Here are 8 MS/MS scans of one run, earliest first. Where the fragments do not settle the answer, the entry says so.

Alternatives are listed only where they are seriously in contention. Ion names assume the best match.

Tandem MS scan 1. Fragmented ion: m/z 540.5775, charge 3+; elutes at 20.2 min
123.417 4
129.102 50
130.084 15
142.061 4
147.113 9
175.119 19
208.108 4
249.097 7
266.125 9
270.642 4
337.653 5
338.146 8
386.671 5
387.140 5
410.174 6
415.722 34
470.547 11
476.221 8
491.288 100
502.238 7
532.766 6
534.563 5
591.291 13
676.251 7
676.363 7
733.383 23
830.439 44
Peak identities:
129.102	y1-H2O
830.439	y8
415.722	y8²⁺
733.383	y7
130.084	y1-NH3
266.125	b2
147.113	y1
676.251	b5
249.097	b2-NH3
676.363	y6
Sequences that fit:
* HQS[Phospho]DKNPGSSNLQK (fairly high)
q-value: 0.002; From protein: Transcriptional repressor NF-X1 (NFX1, Q12986); Neutral mass: 1618.711 Da

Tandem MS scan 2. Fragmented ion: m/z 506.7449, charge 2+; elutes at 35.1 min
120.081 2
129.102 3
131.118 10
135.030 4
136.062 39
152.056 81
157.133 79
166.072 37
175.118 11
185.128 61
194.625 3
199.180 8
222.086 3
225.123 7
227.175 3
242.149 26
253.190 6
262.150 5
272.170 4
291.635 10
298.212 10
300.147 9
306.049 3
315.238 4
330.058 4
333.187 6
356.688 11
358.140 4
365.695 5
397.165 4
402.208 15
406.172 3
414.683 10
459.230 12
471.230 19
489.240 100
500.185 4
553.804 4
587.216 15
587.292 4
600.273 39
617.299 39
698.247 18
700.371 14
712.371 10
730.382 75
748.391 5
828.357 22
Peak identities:
489.240	y5-H3PO4
157.133	a2
730.382	y7-H3PO4
185.128	b2
617.299	y6-H3PO4
242.149	internal LQ
828.357	y7
471.230	y8²⁺
698.247	y6-NH3
402.208	y4-H3PO4
587.216	y5
175.118	y1
414.683	y7²⁺
298.212	b3
199.180	internal LL-CO
333.187	y3
262.150	y2
365.695	y7-H3PO4²⁺
500.185	y4
358.140	y6²⁺
227.175	internal LL
406.172	y7-NH3²⁺
Sequences that fit:
* ALLQSS[Phospho]ASR (high)
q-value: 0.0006; From protein: Proliferation-associated protein 2G4 (PA2G4, Q9UQ80); Neutral mass: 1011.475 Da

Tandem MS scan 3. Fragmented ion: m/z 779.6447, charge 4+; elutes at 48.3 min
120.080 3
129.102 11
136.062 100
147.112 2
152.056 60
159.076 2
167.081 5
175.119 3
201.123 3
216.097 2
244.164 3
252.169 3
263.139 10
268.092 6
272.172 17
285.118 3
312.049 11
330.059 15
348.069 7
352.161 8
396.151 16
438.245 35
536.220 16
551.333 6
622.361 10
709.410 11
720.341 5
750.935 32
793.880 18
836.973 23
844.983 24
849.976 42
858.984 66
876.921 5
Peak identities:
849.976	b17-H3PO4²⁺
438.245	y4-H3PO4
750.935	b15-H3PO4²⁺
272.172	y2
536.220	y4
709.410	b14²⁺
622.361	y6-H3PO4
352.161	y6-NH3²⁺
551.333	y5-H3PO4
720.341	y6
175.119	y1
Sequences that fit:
* ALRPPHGPPRPGALT[Phospho]PTPSLSSQALPS[Phospho]PR (low)
* ALRPPHGPPRPGALTPTPSLS[Phospho]SQALPS[Phospho]PR (very low)
* ALRPPHGPPRPGALTPTPSLSS[Phospho]QALPS[Phospho]PR (very low)
* ALRPPHGPPRPGALTPT[Phospho]PSLSSQALPS[Phospho]PR (very low)
The fragments leave the site open.
From protein: Endothelial cell-selective adhesion molecule (ESAM, Q96AP7); Neutral mass: 3114.550 Da

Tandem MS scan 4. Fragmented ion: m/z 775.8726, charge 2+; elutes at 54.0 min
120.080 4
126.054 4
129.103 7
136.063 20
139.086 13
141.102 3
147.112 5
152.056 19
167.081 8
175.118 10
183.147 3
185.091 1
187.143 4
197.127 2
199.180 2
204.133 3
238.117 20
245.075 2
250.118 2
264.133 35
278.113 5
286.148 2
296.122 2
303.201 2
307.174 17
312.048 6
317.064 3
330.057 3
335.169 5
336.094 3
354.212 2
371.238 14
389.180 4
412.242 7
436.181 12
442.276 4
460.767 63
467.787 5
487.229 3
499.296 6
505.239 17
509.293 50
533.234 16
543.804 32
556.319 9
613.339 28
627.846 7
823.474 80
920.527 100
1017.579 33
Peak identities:
920.527	y10
823.474	y9
460.767	y10²⁺
509.293	y11²⁺
1017.579	y11
543.804	y12-H3PO4²⁺
613.339	y7
533.234	b6-H3PO4
371.238	y3
436.181	b5-H3PO4
175.118	y1
556.319	y6
167.081	internal SP-H2O
412.242	y9²⁺
627.846	y14-H3PO4²⁺
499.296	y5
278.113	b3-H2O
442.276	y4
336.094	internal PAS[Phospho]
354.212	y3-NH3
296.122	b3
197.127	internal PV
185.091	internal SP
Sequences that fit:
* [Gln->pyro-Glu]-QSPAS[Phospho]PPPLGGGAPVR (high)
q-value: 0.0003; From protein: Protein scribble homolog (SCRIB, Q14160); Neutral mass: 1549.731 Da

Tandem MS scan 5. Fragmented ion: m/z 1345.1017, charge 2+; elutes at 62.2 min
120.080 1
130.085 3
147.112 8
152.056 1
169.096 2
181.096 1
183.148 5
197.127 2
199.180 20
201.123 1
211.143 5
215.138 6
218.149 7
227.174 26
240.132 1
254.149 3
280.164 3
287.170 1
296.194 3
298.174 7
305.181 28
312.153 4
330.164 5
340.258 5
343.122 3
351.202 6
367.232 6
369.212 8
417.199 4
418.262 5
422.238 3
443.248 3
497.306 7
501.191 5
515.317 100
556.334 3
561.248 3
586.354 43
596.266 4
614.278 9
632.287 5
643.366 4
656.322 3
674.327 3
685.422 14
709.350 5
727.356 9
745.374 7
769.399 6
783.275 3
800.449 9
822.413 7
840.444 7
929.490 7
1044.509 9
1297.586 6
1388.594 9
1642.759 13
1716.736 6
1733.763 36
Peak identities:
515.317	y5
586.354	y6
1733.763	y16-H3PO4
305.181	y3
227.174	b2
199.180	a2
685.422	y7
1044.509	y10
1388.594	y13-H3PO4
800.449	y8
147.112	y1
369.212	internal APLS
497.306	y5-H2O
218.149	y2
929.490	y9
298.174	internal PLS
840.444	b9-H2O
215.138	internal LT
769.399	b8-H2O
330.164	internal LTD
340.258	b3
418.262	y4
183.148	internal PL-CO
211.143	internal PL
417.199	internal LTDS
312.153	internal LTD-H2O
643.366	b6
443.248	internal ILTD
130.085	y1-NH3
280.164	internal PLS-H2O
556.334	b5
197.127	internal LT-H2O
169.096	internal AP
287.170	y3-H2O
201.123	y2-NH3
120.080	Imm-F
Sequences that fit:
* LILTDSGSAPTFC[Carbamidomethyl]S[Phospho]DDEDVAPLSAK (fairly high)
* LILTDSGSAPT[Phospho]FC[Carbamidomethyl]SDDEDVAPLSAK (very low)
The fragments leave the site open.
From protein: Protein FAM193A (FAM193A, P78312); Neutral mass: 2688.189 Da

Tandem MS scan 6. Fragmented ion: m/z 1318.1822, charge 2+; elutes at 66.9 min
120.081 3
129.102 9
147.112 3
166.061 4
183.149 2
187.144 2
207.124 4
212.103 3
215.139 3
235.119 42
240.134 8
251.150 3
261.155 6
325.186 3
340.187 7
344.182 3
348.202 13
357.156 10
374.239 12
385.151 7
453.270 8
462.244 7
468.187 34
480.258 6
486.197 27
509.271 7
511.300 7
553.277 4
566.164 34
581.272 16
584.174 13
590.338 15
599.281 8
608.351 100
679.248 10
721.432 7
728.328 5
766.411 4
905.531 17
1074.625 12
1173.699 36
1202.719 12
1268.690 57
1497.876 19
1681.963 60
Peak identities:
608.351	y5
1681.963	y15
235.119	internal PH
1173.699	y10
566.164	b5-H2O
486.197	b5-H3PO4
1497.876	y13
905.531	y16²⁺
348.202	internal IPH
584.174	b5
374.239	y3
679.248	b6-H2O
129.102	y1-H2O
599.281	b6-H3PO4
453.270	internal IPIE
462.244	internal PHIN
511.300	y4
340.187	internal PIE
721.432	y6
385.151	b4-H3PO4
509.271	internal PSPNI
261.155	y2
728.328	b7-H3PO4
207.124	internal PH-CO
325.186	internal PNI
212.103	internal PN
344.182	internal TIE
251.150	internal HI
120.081	Imm-F
215.139	internal TI
147.112	y1
187.144	internal TI-CO
Sequences that fit:
* [Gln->pyro-Glu]-QGS[Phospho]FTIEKPSPNIPIELIPHINK (fairly high)
* [Gln->pyro-Glu]-QGSFT[Phospho]IEKPSPNIPIELIPHINK (very low)
The fragments leave the site open.
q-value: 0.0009; From protein: Centrosomal protein of 170 kDa (CEP170, Q5SW79); Neutral mass: 2634.350 Da

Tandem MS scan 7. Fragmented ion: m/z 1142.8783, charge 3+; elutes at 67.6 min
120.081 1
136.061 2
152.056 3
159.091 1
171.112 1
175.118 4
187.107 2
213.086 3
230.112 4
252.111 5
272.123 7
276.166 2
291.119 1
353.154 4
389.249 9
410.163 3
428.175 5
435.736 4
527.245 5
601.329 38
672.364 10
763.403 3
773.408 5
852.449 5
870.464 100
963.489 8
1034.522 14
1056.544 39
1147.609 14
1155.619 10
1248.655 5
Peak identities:
870.464	y8
1056.544	y9
601.329	y5
1147.609	b11
1034.522	b10
672.364	y6
1155.619	y10
389.249	y3
963.489	b9
272.123	internal EAA
773.408	y7
527.245	internal PDSQV
852.449	y8-H2O
252.111	b2
428.175	internal PDSQ
1248.655	b12
435.736	y8²⁺
175.118	y1
353.154	b3
230.112	internal TQ
213.086	internal PD
763.403	b7
276.166	y2
159.091	Imm-W
Sequences that fit:
* HNTPSLLEAALTQEAST[Phospho]PDSQVWPTAPDITR (low)
* HNTPSLLEAALTQEAS[Phospho]TPDSQVWPTAPDITR (very low)
* HNTPSLLEAALTQEASTPDS[Phospho]QVWPTAPDITR (very low)
The fragments leave the site open.
From protein: Enhancer of mRNA-decapping protein 4 (EDC4, Q6P2E9); Neutral mass: 3425.613 Da

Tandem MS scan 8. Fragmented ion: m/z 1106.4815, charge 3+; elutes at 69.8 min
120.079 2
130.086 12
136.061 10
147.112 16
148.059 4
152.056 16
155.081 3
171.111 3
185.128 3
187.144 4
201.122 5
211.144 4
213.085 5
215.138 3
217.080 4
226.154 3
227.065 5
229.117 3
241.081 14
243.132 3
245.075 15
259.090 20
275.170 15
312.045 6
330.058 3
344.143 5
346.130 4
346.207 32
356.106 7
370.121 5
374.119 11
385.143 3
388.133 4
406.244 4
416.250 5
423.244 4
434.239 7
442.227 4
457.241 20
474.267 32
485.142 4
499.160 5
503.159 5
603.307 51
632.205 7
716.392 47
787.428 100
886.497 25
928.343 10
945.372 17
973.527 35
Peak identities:
787.428	y7
603.307	y5
716.392	y6
973.527	y9
346.207	y3
474.267	y4
886.497	y8
457.241	y4-NH3
259.090	internal EE
945.372	b10-H3PO4
147.112	y1
245.075	internal ED
275.170	y2
241.081	internal EE-H2O
130.086	y1-NH3
374.119	internal EDE
356.106	internal EDE-H2O
344.143	internal VED
370.121	internal EEE-H2O
227.065	internal ED-H2O
503.159	internal EDEE
201.122	internal ID-CO
442.227	internal ALEQ
388.133	internal EEE
187.144	internal LT-CO
217.080	internal ES
346.130	b4
185.128	internal AL
215.138	internal LT
385.143	b5-H2O
229.117	internal ID
171.111	internal VA
243.132	internal LE
Sequences that fit:
* GSNSGMDS[Phospho]NIDLTIVEDEEEESVALEQAQK (low)
* GSNS[Phospho]GMDSNIDLTIVEDEEEESVALEQAQK (very low)
* GS[Phospho]NSGMDSNIDLTIVEDEEEESVALEQAQK (very low)
* GSNSGMDSNIDLT[Phospho]IVEDEEEESVALEQAQK (very low)
The fragments leave the site open.
From protein: Caveolae-associated protein 2 (CAVIN2, O95810); Neutral mass: 3316.423 Da

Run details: The material is from Homo sapiens. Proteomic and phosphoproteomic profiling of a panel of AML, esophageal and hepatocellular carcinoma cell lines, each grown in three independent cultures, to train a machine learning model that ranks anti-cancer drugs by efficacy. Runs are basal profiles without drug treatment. Conditions of this sample: material: cancer cell line. Cleaved with trypsin. Mass spectrometer: Q Exactive Plus.